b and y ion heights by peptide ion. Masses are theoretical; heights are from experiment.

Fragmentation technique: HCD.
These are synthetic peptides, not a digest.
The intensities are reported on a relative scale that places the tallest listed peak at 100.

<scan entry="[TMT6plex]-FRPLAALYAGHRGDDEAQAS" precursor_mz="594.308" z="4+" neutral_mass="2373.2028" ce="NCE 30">
<data>
<ion x="106.05" ab="20" assignment="y1"/>
<ion x="177.09" ab="30" assignment="y2"/>
<ion x="443.28" ab="2" assignment="b6^2+"/>
<ion x="499.82" ab="8" assignment="b7^2+"/>
<ion x="581.35" ab="10" assignment="b8^2+"/>
<ion x="585.66" ab="8" assignment="b14^3+"/>
<ion x="616.87" ab="6" assignment="b9^2+"/>
<ion x="624.00" ab="40" assignment="b15^3+"/>
<ion x="645.38" ab="6" assignment="b10^2+"/>
<ion x="667.02" ab="90" assignment="b16^3+"/>
<ion x="690.70" ab="100" assignment="b17^3+"/>
<ion x="733.38" ab="66" assignment="b18^3+"/>
<ion x="757.06" ab="4" assignment="b19^3+"/>
<ion x="935.50" ab="6" assignment="b15^2+"/>
<ion x="1000.02" ab="6" assignment="b16^2+"/>
<ion x="1035.54" ab="18" assignment="b17^2+"/>
</data>
</scan>

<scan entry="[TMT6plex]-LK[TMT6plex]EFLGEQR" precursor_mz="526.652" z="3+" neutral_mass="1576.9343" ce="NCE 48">
<data>
<ion x="175.12" ab="100" assignment="y1"/>
<ion x="303.18" ab="76" assignment="y2"/>
<ion x="343.25" ab="33" assignment="b1"/>
<ion x="350.76" ab="17" assignment="b2^2+"/>
<ion x="415.28" ab="75" assignment="b3^2+"/>
<ion x="432.22" ab="6" assignment="y3"/>
<ion x="488.82" ab="30" assignment="b4^2+"/>
<ion x="489.24" ab="19" assignment="y4"/>
<ion x="573.87" ab="8" assignment="b6^2+"/>
<ion x="602.33" ab="16" assignment="y5"/>
<ion x="749.39" ab="23" assignment="y6"/>
<ion x="878.44" ab="10" assignment="y7"/>
</data>
</scan>

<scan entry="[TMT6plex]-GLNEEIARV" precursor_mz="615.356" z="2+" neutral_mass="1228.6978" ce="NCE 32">
<data>
<ion x="287.19" ab="7" assignment="b1"/>
<ion x="345.22" ab="7" assignment="y3"/>
<ion x="400.28" ab="11" assignment="b2"/>
<ion x="458.31" ab="41" assignment="y4"/>
<ion x="514.32" ab="15" assignment="b3"/>
<ion x="556.82" ab="81" assignment="b8^2+"/>
<ion x="587.35" ab="30" assignment="y5"/>
<ion x="643.36" ab="44" assignment="b4"/>
<ion x="716.39" ab="7" assignment="y6"/>
<ion x="772.40" ab="100" assignment="b5"/>
<ion x="830.44" ab="11" assignment="y7"/>
<ion x="885.49" ab="37" assignment="b6"/>
<ion x="943.52" ab="7" assignment="y8"/>
<ion x="956.53" ab="19" assignment="b7"/>
</data>
</scan>

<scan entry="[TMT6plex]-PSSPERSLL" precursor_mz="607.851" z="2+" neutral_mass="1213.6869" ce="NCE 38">
<data>
<ion x="132.10" ab="13" assignment="y1"/>
<ion x="245.19" ab="14" assignment="y2"/>
<ion x="414.26" ab="25" assignment="b2"/>
<ion x="442.25" ab="100" assignment="b6^2+"/>
<ion x="485.76" ab="48" assignment="b7^2+"/>
<ion x="488.32" ab="42" assignment="y4"/>
<ion x="501.29" ab="85" assignment="b3"/>
<ion x="542.30" ab="43" assignment="b8^2+"/>
<ion x="598.34" ab="6" assignment="b4"/>
<ion x="714.41" ab="28" assignment="y6"/>
<ion x="727.38" ab="52" assignment="b5"/>
<ion x="801.45" ab="16" assignment="y7"/>
<ion x="888.48" ab="29" assignment="y8"/>
</data>
</scan>

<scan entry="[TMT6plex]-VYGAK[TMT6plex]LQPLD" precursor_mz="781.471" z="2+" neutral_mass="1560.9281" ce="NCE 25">
<data>
<ion x="329.24" ab="12" assignment="b1"/>
<ion x="344.18" ab="17" assignment="y3"/>
<ion x="472.24" ab="2" assignment="y4"/>
<ion x="489.31" ab="4" assignment="b5^2+"/>
<ion x="492.30" ab="4" assignment="b2"/>
<ion x="545.85" ab="6" assignment="b6^2+"/>
<ion x="549.32" ab="1" assignment="b3"/>
<ion x="609.88" ab="100" assignment="b7^2+"/>
<ion x="620.36" ab="2" assignment="b4"/>
<ion x="658.41" ab="4" assignment="b8^2+"/>
<ion x="714.95" ab="53" assignment="b9^2+"/>
<ion x="942.58" ab="2" assignment="y6"/>
<ion x="977.62" ab="3" assignment="b5"/>
<ion x="1013.62" ab="1" assignment="y7"/>
<ion x="1070.64" ab="4" assignment="y8"/>
<ion x="1090.70" ab="4" assignment="b6"/>
<ion x="1218.76" ab="10" assignment="b7"/>
<ion x="1233.70" ab="6" assignment="y9"/>
</data>
</scan>

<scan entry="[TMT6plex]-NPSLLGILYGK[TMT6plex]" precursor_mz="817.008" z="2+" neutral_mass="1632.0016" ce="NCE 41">
<data>
<ion x="344.21" ab="100" assignment="b1"/>
<ion x="376.28" ab="22" assignment="y1"/>
<ion x="433.30" ab="45" assignment="y2"/>
<ion x="441.27" ab="11" assignment="b2"/>
<ion x="528.30" ab="44" assignment="b3"/>
<ion x="596.36" ab="47" assignment="y3"/>
<ion x="641.38" ab="36" assignment="b4"/>
<ion x="709.44" ab="40" assignment="y4"/>
<ion x="754.47" ab="22" assignment="b5"/>
<ion x="811.49" ab="42" assignment="b6"/>
<ion x="822.53" ab="9" assignment="y5"/>
<ion x="879.55" ab="32" assignment="y6"/>
<ion x="924.57" ab="19" assignment="b7"/>
<ion x="992.63" ab="15" assignment="y7"/>
<ion x="1037.66" ab="8" assignment="b8"/>
<ion x="1105.72" ab="4" assignment="y8"/>
<ion x="1192.75" ab="3" assignment="y9"/>
<ion x="1200.72" ab="2" assignment="b9"/>
<ion x="1289.80" ab="12" assignment="y10"/>
</data>
</scan>

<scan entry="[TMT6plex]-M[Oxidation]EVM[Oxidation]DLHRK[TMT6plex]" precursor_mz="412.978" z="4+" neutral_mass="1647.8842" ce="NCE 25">
<data>
<ion x="261.51" ab="3" assignment="y4^3+"/>
<ion x="266.69" ab="2" assignment="y2^2+"/>
<ion x="335.22" ab="8" assignment="y3^2+"/>
<ion x="348.87" ab="5" assignment="y6^3+"/>
<ion x="376.28" ab="2" assignment="y1"/>
<ion x="377.21" ab="14" assignment="b1"/>
<ion x="381.89" ab="4" assignment="y7^3+"/>
<ion x="391.76" ab="16" assignment="y4^2+"/>
<ion x="425.21" ab="1" assignment="b8^3+"/>
<ion x="449.28" ab="44" assignment="y5^2+"/>
<ion x="506.25" ab="40" assignment="b2"/>
<ion x="522.79" ab="100" assignment="y6^2+"/>
<ion x="572.33" ab="3" assignment="y7^2+"/>
<ion x="605.32" ab="8" assignment="b3"/>
</data>
</scan>

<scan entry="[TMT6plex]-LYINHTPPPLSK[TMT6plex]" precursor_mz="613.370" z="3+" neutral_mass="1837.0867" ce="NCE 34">
<data>
<ion x="337.23" ab="25" assignment="y4^2+"/>
<ion x="343.25" ab="7" assignment="b1"/>
<ion x="376.28" ab="8" assignment="y1"/>
<ion x="385.75" ab="100" assignment="y5^2+"/>
<ion x="434.28" ab="81" assignment="y6^2+"/>
<ion x="435.76" ab="19" assignment="b5^2+"/>
<ion x="463.31" ab="17" assignment="y2"/>
<ion x="484.80" ab="1" assignment="y7^2+"/>
<ion x="486.28" ab="15" assignment="b6^2+"/>
<ion x="506.32" ab="13" assignment="b2"/>
<ion x="534.81" ab="4" assignment="b7^2+"/>
<ion x="576.39" ab="8" assignment="y3"/>
<ion x="619.40" ab="12" assignment="b3"/>
<ion x="673.44" ab="48" assignment="y4"/>
<ion x="733.44" ab="38" assignment="b4"/>
<ion x="770.50" ab="36" assignment="y5"/>
<ion x="867.55" ab="33" assignment="y6"/>
<ion x="870.50" ab="18" assignment="b5"/>
<ion x="968.60" ab="1" assignment="y7"/>
<ion x="971.55" ab="15" assignment="b6"/>
</data>
</scan>

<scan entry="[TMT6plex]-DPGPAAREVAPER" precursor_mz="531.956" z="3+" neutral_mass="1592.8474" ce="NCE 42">
<data>
<ion x="175.12" ab="43" assignment="y1"/>
<ion x="201.11" ab="1" assignment="y3^2+"/>
<ion x="304.16" ab="1" assignment="y2"/>
<ion x="345.20" ab="55" assignment="b1"/>
<ion x="401.21" ab="9" assignment="y3"/>
<ion x="428.74" ab="1" assignment="y7^2+"/>
<ion x="442.25" ab="2" assignment="b2"/>
<ion x="447.75" ab="5" assignment="b7^2+"/>
<ion x="464.25" ab="1" assignment="y8^2+"/>
<ion x="472.25" ab="11" assignment="y4"/>
<ion x="499.27" ab="34" assignment="b3"/>
<ion x="512.27" ab="9" assignment="b8^2+"/>
<ion x="548.30" ab="6" assignment="y10^2+"/>
<ion x="561.81" ab="9" assignment="b9^2+"/>
<ion x="571.32" ab="13" assignment="y5"/>
<ion x="576.81" ab="3" assignment="y11^2+"/>
<ion x="596.32" ab="1" assignment="b4"/>
<ion x="597.33" ab="17" assignment="b10^2+"/>
<ion x="625.34" ab="100" assignment="y12^2+"/>
<ion x="645.85" ab="2" assignment="b11^2+"/>
<ion x="667.36" ab="9" assignment="b5"/>
<ion x="700.36" ab="12" assignment="y6"/>
<ion x="710.38" ab="7" assignment="b12^2+"/>
<ion x="738.40" ab="3" assignment="b6"/>
</data>
</scan>

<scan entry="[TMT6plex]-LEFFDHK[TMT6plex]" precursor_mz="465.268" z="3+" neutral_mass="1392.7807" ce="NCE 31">
<data>
<ion x="257.17" ab="100" assignment="y2^2+"/>
<ion x="314.68" ab="26" assignment="y3^2+"/>
<ion x="343.25" ab="10" assignment="b1"/>
<ion x="376.28" ab="93" assignment="y1"/>
<ion x="388.22" ab="9" assignment="y4^2+"/>
<ion x="461.75" ab="12" assignment="y5^2+"/>
<ion x="472.30" ab="55" assignment="b2"/>
<ion x="509.76" ab="15" assignment="b6^2+"/>
<ion x="513.33" ab="50" assignment="y2"/>
<ion x="526.27" ab="4" assignment="y6^2+"/>
<ion x="619.37" ab="68" assignment="b3"/>
<ion x="628.36" ab="24" assignment="y3"/>
<ion x="766.43" ab="13" assignment="b4"/>
<ion x="775.43" ab="3" assignment="y4"/>
<ion x="881.46" ab="54" assignment="b5"/>
</data>
</scan>

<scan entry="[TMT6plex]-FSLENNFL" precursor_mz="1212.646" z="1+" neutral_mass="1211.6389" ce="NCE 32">
<data>
<ion x="377.24" ab="62" assignment="b1"/>
<ion x="464.27" ab="98" assignment="b2"/>
<ion x="577.35" ab="67" assignment="b3"/>
<ion x="706.40" ab="100" assignment="b4"/>
<ion x="820.44" ab="67" assignment="b5"/>
<ion x="934.48" ab="89" assignment="b6"/>
<ion x="1081.55" ab="39" assignment="b7"/>
</data>
</scan>

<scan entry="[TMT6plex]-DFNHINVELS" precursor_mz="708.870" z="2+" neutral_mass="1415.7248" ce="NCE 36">
<data>
<ion x="106.05" ab="1" assignment="y1"/>
<ion x="110.07" ab="29" assignment="Imm-H"/>
<ion x="219.13" ab="3" assignment="y2"/>
<ion x="345.20" ab="5" assignment="b1"/>
<ion x="406.22" ab="1" assignment="y7^2+"/>
<ion x="428.73" ab="27" assignment="b5^2+"/>
<ion x="463.24" ab="6" assignment="y8^2+"/>
<ion x="485.75" ab="100" assignment="b6^2+"/>
<ion x="492.27" ab="6" assignment="b2"/>
<ion x="535.29" ab="20" assignment="b7^2+"/>
<ion x="599.81" ab="15" assignment="b8^2+"/>
<ion x="606.31" ab="86" assignment="b3"/>
<ion x="743.37" ab="70" assignment="b4"/>
<ion x="811.43" ab="1" assignment="y7"/>
<ion x="856.45" ab="11" assignment="b5"/>
<ion x="970.49" ab="6" assignment="b6"/>
<ion x="1069.56" ab="2" assignment="b7"/>
</data>
</scan>